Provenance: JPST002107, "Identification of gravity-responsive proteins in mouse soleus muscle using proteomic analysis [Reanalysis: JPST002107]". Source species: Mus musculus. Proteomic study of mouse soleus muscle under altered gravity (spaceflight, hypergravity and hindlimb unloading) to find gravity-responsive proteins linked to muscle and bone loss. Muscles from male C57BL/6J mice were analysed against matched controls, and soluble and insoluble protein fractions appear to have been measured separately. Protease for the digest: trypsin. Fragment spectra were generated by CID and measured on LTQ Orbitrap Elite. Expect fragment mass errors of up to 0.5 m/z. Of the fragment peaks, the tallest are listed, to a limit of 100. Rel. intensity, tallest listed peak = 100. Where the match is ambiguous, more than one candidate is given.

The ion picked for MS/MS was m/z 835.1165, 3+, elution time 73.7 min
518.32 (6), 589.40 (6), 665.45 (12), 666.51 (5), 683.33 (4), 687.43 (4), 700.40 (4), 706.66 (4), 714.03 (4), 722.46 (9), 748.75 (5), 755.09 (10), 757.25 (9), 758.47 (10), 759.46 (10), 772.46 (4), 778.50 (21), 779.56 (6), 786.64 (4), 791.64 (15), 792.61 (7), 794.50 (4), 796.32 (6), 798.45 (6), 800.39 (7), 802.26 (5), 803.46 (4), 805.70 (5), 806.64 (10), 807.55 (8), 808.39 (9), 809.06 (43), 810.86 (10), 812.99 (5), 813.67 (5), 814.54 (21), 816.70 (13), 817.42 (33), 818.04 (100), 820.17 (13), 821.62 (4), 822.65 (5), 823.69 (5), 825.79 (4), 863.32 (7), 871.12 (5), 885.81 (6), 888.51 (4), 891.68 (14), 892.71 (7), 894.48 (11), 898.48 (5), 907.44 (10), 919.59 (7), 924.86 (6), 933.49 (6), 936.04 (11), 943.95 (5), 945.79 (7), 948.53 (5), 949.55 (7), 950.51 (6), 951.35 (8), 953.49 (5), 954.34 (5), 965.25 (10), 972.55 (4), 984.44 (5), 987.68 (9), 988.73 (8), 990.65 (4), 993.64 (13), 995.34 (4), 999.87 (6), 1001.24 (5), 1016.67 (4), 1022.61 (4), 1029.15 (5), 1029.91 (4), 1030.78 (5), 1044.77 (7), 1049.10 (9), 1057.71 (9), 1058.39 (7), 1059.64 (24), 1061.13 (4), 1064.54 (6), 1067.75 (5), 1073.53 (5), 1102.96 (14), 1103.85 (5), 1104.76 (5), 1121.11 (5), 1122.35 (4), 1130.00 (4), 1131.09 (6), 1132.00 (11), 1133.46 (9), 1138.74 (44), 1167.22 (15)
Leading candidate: GIAFEDVRVPK(cm)ENVLIGEGAGFK (possible)
Precursor neutral mass: 2502.328 Da
Fragment ions:
518.32	b5
665.45	y7
666.51	y7 isotope
755.09	y20^3+
778.50	y8
779.56	y8 isotope
808.39	y15^2+
888.51	b8
891.68	y9
892.71	y9 isotope
936.04	y17^2+
987.68	b9
990.65	y10
993.64	y18^2+
1104.76	y11
1132.00	y20^2+
1167.22	y21^2+